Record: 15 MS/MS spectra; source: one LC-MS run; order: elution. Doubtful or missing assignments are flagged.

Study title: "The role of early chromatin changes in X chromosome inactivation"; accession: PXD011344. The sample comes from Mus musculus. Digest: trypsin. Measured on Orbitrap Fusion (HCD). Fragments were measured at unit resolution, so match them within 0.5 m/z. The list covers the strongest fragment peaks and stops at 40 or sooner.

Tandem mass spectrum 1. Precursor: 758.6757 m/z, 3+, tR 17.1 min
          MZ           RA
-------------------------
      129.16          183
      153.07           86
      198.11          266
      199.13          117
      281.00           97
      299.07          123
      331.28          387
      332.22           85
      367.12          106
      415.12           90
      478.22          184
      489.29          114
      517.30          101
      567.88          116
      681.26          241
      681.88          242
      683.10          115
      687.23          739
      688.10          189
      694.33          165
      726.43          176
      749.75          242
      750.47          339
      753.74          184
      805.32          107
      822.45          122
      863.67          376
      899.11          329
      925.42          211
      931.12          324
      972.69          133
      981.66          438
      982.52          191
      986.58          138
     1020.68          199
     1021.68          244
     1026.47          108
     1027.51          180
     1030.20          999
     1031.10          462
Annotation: 1030.20 = y19++, 687.23 = y19+++, 981.66 = y18++, 331.28 = y3+, 899.11 = b18++, 931.12 = y17++, 198.11 = b3-H2O+, 925.42 = y8+, 1020.68 = b10+ or b20++, 478.22 = y4+, 129.16 = y1-H2O+, 726.43 = b8-H2O+, 694.33 = y6+, 972.69 = b19++ or y18-H2O++, 822.45 = y7+, 567.88 = b12++, 1026.47 = y9+, 805.32 = y7-NH3+
Candidates, best first:
  GSAPTSSRFEGGNTCQSEFPSK (confidence 0.99)
Formula: C94H144N28O36S | Monoisotopic mass: 2273.0019 Da | Matched intensity: 56% | Observed mass: 2273.005 Da | Residues the ladder does not order: G1-A3, S6-G12, S17-E18, P20-K22

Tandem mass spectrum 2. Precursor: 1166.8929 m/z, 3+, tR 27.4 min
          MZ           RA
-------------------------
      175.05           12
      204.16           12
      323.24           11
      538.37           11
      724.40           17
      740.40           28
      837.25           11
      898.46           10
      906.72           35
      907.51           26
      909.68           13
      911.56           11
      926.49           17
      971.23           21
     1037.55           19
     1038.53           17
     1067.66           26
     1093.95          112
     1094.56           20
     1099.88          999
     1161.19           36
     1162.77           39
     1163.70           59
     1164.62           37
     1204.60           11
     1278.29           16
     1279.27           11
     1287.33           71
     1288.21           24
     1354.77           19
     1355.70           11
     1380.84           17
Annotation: 1099.88 = y28+++ or y19++, 1093.95 = y28-H2O+++ or y28-NH3+++, 1287.33 = y22++, 1161.19 = p-H2O+++, 740.40 = b7+, 1067.66 = y27+++, 971.23 = y17++, 926.49 = b8+
Candidates, best first:
  MAPPQSQWPNYEEKPHVHTESNHSSIAIQR (confidence 0.60)
Observed mass: 3497.657 Da

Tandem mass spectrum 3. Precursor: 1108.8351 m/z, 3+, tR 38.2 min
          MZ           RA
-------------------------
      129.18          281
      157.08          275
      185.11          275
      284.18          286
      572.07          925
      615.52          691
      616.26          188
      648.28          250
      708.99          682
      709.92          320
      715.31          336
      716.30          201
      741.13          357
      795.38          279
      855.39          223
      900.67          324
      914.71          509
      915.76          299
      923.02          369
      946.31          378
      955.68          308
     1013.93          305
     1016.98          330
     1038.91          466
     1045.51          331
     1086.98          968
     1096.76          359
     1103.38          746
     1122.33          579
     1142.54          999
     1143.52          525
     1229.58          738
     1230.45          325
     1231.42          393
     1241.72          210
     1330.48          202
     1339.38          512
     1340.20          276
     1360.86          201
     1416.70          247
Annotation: 1142.54 = y10+, 1086.98 = y21++, 572.07 = y10++, 1229.58 = y11+, 615.52 = y11++, 1122.33 = y22++, 1143.52 = y10+ M+1, 1339.38 = y26++, 1231.42 = y24++, 715.31 = y13++, 1045.51 = y9+, 1230.45 = y11+ M+1, 284.18 = b3+, 157.08 = a2+ or y1-H2O+, 185.11 = b2+, 648.28 = b6+, 855.39 = b17++, 1330.48 = y26-H2O++ or y26-NH3++
Candidates, best first:
  SPVSNYSECDAPGNSNSSVSISPPAESEKQTR (confidence 0.90)
Formula: C135H214N40O56S | Monoisotopic mass: 3323.4848 Da | Matched intensity: 54% | Observed mass: 3323.483 Da | Residues the ladder does not order: S1-P2, S4-Y6, S7-E8, C9-D10, P12-S17, S18-V19, S20-I21, P24-R32

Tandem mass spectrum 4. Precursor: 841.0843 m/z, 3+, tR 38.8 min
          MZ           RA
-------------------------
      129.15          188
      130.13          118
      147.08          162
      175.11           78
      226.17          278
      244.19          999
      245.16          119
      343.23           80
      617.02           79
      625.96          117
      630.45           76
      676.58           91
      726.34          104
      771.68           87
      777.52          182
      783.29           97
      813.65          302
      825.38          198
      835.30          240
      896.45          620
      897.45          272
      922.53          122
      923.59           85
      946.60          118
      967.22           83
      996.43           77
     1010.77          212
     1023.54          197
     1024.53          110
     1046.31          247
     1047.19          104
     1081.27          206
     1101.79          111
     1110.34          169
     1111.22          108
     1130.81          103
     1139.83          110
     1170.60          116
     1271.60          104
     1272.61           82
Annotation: 244.19 = y2+, 896.45 = b9+, 813.65 = y13++, 226.17 = y2-H2O+, 897.45 = b9+ M+1, 1046.31 = y18++, 835.30 = p-H2O+++, 1010.77 = y17++, 825.38 = b8+, 1023.54 = y8+, 129.15 = y1-H2O+, 1110.34 = y19++, 147.08 = y1+ or a2+, 922.53 = y7+, 946.60 = b17++, 625.96 = b12++, 1170.60 = y9+, 1139.83 = b20++, 1024.53 = y8+ M+1, 726.34 = b7+, 1271.60 = y10+, 1130.81 = b20-H2O++, 783.29 = y20+++, 676.58 = b13++, 923.59 = y7+ M+1, 967.22 = y16++, 1272.61 = y10+ M+1, 343.23 = y3+, 617.02 = b12-H2O++, 175.11 = b2+, 630.45 = y5+
Candidates, best first:
  SSQQASHVAPKETFTYEWTVPK (confidence 0.99)
Formula: C114H169N29O36 | Monoisotopic mass: 2520.2285 Da | Matched intensity: 84% | Observed mass: 2520.231 Da | Residues the ladder does not order: P10-E12, Y16-E17, W18-T19, P21-K22

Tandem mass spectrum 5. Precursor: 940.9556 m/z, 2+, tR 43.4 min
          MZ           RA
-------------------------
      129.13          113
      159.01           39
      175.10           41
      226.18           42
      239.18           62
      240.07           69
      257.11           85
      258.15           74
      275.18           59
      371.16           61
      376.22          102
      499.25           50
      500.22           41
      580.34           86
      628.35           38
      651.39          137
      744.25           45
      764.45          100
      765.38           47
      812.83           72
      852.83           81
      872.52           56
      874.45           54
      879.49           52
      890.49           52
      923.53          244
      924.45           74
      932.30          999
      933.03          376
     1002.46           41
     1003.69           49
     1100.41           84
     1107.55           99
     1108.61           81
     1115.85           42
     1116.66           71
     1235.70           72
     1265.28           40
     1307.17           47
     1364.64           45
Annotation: 932.30 = p-H2O++, 651.39 = y6+, 129.13 = y1-H2O+, 376.22 = y3+, 764.45 = y7+, 1107.55 = y10+, 580.34 = y5+, 257.11 = b2+, 1100.41 = b9-NH3+, 1108.61 = y10+ M+1, 1235.70 = y11+, 812.83 = y14++, 240.07 = b2-NH3+, 239.18 = b2-H2O+, 371.16 = b3-NH3+, 275.18 = y2+, 879.49 = y8+, 499.25 = b4-H2O+, 765.38 = y7+ M+1, 1364.64 = y12+, 1002.46 = b8+, 628.35 = b5-H2O+
Candidates, best first:
  QQMEEKDLDIAGFTQK (confidence 0.99)
Formula: C80H129N21O29S | Monoisotopic mass: 1879.8986 Da | Matched intensity: 63% | Observed mass: 1879.897 Da | Residues the ladder does not order: M3-E4, D7-L8, G12-F13, Q15-K16

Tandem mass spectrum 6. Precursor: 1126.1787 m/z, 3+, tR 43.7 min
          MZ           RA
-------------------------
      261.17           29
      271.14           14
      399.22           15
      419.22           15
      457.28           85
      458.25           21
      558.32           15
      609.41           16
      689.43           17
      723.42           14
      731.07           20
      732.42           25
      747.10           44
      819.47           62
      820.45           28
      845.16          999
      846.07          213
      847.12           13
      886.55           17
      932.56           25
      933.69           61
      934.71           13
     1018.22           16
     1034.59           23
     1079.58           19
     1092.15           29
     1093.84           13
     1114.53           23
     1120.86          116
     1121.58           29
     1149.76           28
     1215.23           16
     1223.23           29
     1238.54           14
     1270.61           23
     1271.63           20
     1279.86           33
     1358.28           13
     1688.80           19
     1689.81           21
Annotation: 457.28 = y4+, 819.47 = y8+, 933.69 = b16++, 747.10 = b12++, 1279.86 = b22++, 1223.23 = b21++, 1092.15 = b19++, 261.17 = y2+, 1149.76 = b20++, 820.45 = y8+ M+1, 732.42 = y7+, 932.56 = y9+, 1270.61 = b22-H2O++, 1034.59 = b18++, 458.25 = y4+ M+1, 1079.58 = y10+, 886.55 = b7+, 609.41 = b5+, 558.32 = y5+, 399.22 = b3+, 723.42 = b6+, 271.14 = b2+
Candidates, best first:
  NRKPINYSQFEDSGNDSDDDFISSSTPVNK (confidence 0.99)
Formula: C142H214N40O56 | Monoisotopic mass: 3375.5127 Da | Matched intensity: 29% | Observed mass: 3375.514 Da | Residues the ladder does not order: N1-R2, P4-I5, S8-D12, S13-D16, S17-D18, P27-V28, N29-K30

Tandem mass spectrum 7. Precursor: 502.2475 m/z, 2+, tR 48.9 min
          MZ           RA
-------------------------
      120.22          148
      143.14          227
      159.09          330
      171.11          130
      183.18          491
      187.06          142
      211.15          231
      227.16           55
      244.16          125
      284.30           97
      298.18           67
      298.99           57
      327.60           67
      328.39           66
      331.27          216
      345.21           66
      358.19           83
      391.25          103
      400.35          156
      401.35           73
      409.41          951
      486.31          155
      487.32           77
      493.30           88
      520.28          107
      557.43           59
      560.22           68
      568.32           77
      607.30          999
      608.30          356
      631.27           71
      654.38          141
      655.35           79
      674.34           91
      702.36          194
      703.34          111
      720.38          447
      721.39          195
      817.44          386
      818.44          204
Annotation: 607.30 = y5+, 409.41 = y7++, 720.38 = y6+, 817.44 = y7+, 608.30 = y5+ M+1, 159.09 = a2+, 818.44 = y7+ M+1, 721.39 = y6+ M+1, 702.36 = y6-H2O+, 400.35 = y7-H2O++, 187.06 = b2+, 520.28 = y4+, 391.25 = y3+, 284.30 = b3+, 493.30 = p-H2O++
Candidates, best first:
  DAPLSELCR (confidence 0.99)
Formula: C41H70N12O15S | Monoisotopic mass: 1002.4804 Da | Matched intensity: 61% | Observed mass: 1002.480 Da | Residues the ladder does not order: D1-A2, L7-R9

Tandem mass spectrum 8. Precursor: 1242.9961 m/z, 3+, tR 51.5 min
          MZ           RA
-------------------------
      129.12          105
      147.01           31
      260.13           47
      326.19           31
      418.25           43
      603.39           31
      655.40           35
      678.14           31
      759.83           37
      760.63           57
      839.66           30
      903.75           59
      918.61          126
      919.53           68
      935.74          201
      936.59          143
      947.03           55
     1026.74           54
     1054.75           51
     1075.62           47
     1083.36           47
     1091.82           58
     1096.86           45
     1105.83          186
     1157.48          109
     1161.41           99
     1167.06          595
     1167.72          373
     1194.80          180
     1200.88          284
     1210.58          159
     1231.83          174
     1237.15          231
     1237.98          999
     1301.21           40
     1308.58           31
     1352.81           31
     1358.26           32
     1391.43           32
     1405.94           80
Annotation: 1167.06 = y33+++, 1237.15 = p-H2O+++, 1210.58 = b23++, 918.61 = b17++ or y9+, 129.12 = y1-H2O+, 1054.75 = b20++, 260.13 = y2+, 418.25 = y4+, 1301.21 = y25++, 759.83 = y14++, 603.39 = y6+, 147.01 = y1+, 1308.58 = y12+
Candidates, best first:
  KTPEVVQSTRPIIEGSISQGTPIKFDNNSGQSAIK (confidence 0.90)
Formula: C161H268N46O55 | Monoisotopic mass: 3725.9588 Da | Matched intensity: 30% | Observed mass: 3725.966 Da | Residues the ladder does not order: K1-T2, P3-R10, P11-G20, P22-I23, K24-S29, G30-Q31, S32-A33

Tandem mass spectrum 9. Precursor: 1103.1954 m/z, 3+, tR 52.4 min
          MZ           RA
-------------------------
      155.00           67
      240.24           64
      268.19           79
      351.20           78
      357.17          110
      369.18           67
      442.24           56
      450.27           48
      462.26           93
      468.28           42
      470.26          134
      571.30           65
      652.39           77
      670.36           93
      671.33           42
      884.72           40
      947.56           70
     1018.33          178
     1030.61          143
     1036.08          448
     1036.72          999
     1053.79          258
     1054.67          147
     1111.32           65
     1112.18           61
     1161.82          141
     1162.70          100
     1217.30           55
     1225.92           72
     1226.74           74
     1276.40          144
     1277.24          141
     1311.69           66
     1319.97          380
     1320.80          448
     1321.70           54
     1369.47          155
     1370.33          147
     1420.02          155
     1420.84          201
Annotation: 1036.08 = y29+++, 1319.97 = y24++, 1053.79 = y19++, 1018.33 = y18++, 1420.02 = y26++, 1369.47 = y25++, 1276.40 = y23++, 1161.82 = y21++, 470.26 = b5+, 357.17 = b4+, 462.26 = y4+, 670.36 = b7+, 652.39 = b7-H2O+, 1225.92 = y22++, 1111.32 = y20++, 571.30 = b6+, 442.24 = a5+, 671.33 = b7+ M+1, 884.72 = y15++
Candidates, best first:
  SDPGITVSTQTDAPGLTVKKEESMEEDMGVR (confidence 0.90)
Formula: C136H227N37O54S2 | Monoisotopic mass: 3306.5596 Da | Matched intensity: 46% | Observed mass: 3306.564 Da | Residues the ladder does not order: S1-D2, P3-G4, P14-L16, T17-D27, M28-R31

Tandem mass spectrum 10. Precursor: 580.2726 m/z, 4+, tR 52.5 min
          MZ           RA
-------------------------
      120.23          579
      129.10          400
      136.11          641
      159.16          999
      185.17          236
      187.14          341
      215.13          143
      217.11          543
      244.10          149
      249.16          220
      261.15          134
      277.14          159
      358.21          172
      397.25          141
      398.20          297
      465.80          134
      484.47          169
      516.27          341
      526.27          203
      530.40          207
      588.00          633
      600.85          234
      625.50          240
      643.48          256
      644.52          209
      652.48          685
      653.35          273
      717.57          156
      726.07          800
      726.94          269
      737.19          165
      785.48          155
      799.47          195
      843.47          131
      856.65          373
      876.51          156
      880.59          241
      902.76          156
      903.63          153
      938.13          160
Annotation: 726.07 = y12++, 652.48 = y11++, 136.11 = imm(Y), 588.00 = y10++, 120.23 = imm(F), 129.10 = y1-H2O+, 856.65 = y15++, 398.20 = y3+, 643.48 = y11-H2O++, 625.50 = y5+, 530.40 = y9++, 526.27 = y4+, 799.47 = y13++, 484.47 = y12+++, 938.13 = y16++, 244.10 = b3+, 465.80 = y8++, 261.15 = y2+, 843.47 = y7+
Candidates, best first:
  GGESIYGGFFEDESFAVKHNK (confidence 0.99)
Formula: C105H148N26O34 | Monoisotopic mass: 2317.0651 Da | Matched intensity: 54% | Observed mass: 2317.061 Da | Residues the ladder does not order: G1-E3, S4-I5, F15-A16, N20-K21

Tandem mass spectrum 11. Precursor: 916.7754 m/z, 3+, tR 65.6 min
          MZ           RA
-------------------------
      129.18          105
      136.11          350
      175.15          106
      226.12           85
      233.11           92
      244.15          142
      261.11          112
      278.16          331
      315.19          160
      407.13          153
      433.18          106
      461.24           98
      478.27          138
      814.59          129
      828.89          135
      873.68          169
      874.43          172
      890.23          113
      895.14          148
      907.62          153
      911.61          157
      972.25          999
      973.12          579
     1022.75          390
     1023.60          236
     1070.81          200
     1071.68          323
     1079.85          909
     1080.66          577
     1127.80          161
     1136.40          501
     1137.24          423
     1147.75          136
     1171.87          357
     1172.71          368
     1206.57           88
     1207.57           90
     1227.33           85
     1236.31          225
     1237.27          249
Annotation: 972.25 = y17++, 1079.85 = y19++, 1136.40 = y20++, 1022.75 = y18++, 1171.87 = y21++, 136.11 = imm(Y), 278.16 = b2+, 1236.31 = y22++, 407.13 = b3+, 478.27 = b4+, 261.11 = b2-NH3+, 175.15 = y1+, 461.24 = b4-NH3+, 1227.33 = y22-H2O++
Candidates, best first:
  YNEALNTPFEMNLSEEPGNPGLRR (confidence 0.90)
Formula: C118H182N34O40S | Monoisotopic mass: 2747.2973 Da | Matched intensity: 47% | Observed mass: 2747.304 Da | Residues the ladder does not order: Y1-N2, P8-R23

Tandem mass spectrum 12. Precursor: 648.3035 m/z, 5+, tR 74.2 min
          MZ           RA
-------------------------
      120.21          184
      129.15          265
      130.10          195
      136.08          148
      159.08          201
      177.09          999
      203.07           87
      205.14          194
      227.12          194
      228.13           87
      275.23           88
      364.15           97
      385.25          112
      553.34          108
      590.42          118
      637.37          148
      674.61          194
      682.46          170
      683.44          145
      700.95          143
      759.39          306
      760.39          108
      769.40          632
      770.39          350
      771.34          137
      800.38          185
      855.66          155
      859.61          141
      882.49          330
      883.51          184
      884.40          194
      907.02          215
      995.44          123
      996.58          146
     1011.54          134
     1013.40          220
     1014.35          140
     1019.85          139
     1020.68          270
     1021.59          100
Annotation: 177.09 = a2+, 769.40 = y6+, 770.39 = y6+ M+1, 882.49 = y7+, 129.15 = y1-H2O+, 159.08 = imm(W), 205.14 = b2+, 884.40 = b8-H2O+, 674.61 = y17+++, 120.21 = imm(F), 883.51 = y7+ M+1, 682.46 = y5+, 995.44 = y8+, 385.25 = y6++, 553.34 = y4+, 275.23 = y2+
Candidates, best first:
  GFSEEHNTWEPEKNLDCPELISEFMKK (confidence 0.90)
Formula: C143H213N35O47S2 | Monoisotopic mass: 3236.4795 Da | Matched intensity: 54% | Observed mass: 3236.481 Da | Residues the ladder does not order: G1-F2, S3-E10, P11-E19, F24-M25

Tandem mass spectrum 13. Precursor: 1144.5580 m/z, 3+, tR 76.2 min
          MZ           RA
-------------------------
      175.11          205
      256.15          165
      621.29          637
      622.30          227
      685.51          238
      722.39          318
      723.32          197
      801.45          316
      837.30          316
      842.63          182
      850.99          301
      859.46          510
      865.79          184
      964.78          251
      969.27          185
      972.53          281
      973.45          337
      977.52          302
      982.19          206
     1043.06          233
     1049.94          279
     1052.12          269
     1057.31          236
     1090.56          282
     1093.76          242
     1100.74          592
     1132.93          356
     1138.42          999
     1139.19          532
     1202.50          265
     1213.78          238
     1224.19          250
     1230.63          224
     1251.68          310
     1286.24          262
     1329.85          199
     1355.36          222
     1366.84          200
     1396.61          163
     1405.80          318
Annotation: 621.29 = y5+, 1100.74 = y9+, 859.46 = y7+, 722.39 = y6+, 1251.68 = y22-H2O++, 972.53 = y8+, 1213.78 = y10+, 622.30 = y5+ M+1, 1230.63 = b22++, 175.11 = y1+, 1366.84 = y24++, 865.79 = y15++, 256.15 = b2+
Candidates, best first:
  VRPLSFPDQECCVEVINSTTLQLHTPEGYR (confidence 0.90)
Formula: C149H235N41O48S2 | Monoisotopic mass: 3430.6650 Da | Matched intensity: 34% | Observed mass: 3430.652 Da | Residues the ladder does not order: V1-R2, P3-F6, P7-V15, I16-T20, P26-Y29

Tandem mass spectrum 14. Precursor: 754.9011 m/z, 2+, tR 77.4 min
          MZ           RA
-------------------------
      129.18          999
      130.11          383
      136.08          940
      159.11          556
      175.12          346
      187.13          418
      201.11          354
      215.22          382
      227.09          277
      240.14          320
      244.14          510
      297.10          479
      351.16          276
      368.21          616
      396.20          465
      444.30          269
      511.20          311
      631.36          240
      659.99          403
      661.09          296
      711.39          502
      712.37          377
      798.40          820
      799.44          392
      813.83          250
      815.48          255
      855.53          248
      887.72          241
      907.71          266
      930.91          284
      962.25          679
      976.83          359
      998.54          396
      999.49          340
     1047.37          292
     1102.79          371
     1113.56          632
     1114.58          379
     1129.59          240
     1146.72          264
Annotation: 129.18 = y1-H2O+, 798.40 = y8+, 1113.56 = y11+, 368.21 = a4+, 244.14 = y2+, 711.39 = y7+, 297.10 = b3+, 396.20 = b4+, 998.54 = y10+, 799.44 = y8+ M+1, 1114.58 = y11+ M+1, 240.14 = b2+, 511.20 = b5+, 1047.37 = b11-H2O+, 227.09 = y2-NH3+, 444.30 = y4+
Candidates, best first:
  (-17.03)-QQGVDSLSPVASLPK (confidence 0.99)
Formula: C66H109N17O23 | Monoisotopic mass: 1507.7882 Da | Matched intensity: 47% | Observed mass: 1507.788 Da | Residues the ladder does not order: Q1-Q2, S6-L7, P9-A11, S12-L13, P14-K15

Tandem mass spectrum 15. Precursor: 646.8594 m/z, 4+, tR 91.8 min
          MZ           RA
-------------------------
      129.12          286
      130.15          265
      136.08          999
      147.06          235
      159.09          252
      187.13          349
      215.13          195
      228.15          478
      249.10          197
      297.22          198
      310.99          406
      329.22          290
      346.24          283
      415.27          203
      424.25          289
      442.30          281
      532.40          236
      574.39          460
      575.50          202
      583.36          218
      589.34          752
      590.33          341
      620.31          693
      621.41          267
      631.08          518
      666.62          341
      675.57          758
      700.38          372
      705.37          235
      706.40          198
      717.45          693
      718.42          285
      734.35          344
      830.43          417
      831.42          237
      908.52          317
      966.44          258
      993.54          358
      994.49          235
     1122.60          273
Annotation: 136.08 = imm(Y), 675.57 = b14++, 589.34 = y5+, 717.45 = y6+, 631.08 = b13-H2O++, 228.15 = b2+, 574.39 = b12-H2O++, 830.43 = y7+, 700.38 = y6-NH3+, 993.54 = y8+, 590.33 = y5+ M+1, 666.62 = b14-H2O++, 329.22 = b3+, 424.25 = b4-H2O+, 129.12 = y1-H2O+, 718.42 = y6+ M+1, 346.24 = y3+, 442.30 = b4+, 1122.60 = y9+, 159.09 = imm(W), 831.42 = y7+ M+1, 532.40 = y4+, 994.49 = y8+ M+1, 147.06 = y1+, 583.36 = b12++
Candidates, best first:
  VQTLPAKPSAATLALEYLQGWAQK (confidence 0.99)
Formula: C119H190N30O34 | Monoisotopic mass: 2583.4061 Da | Matched intensity: 70% | Observed mass: 2583.408 Da | Residues the ladder does not order: V1-Q2, P5-T12, L13-A14, A22-Q23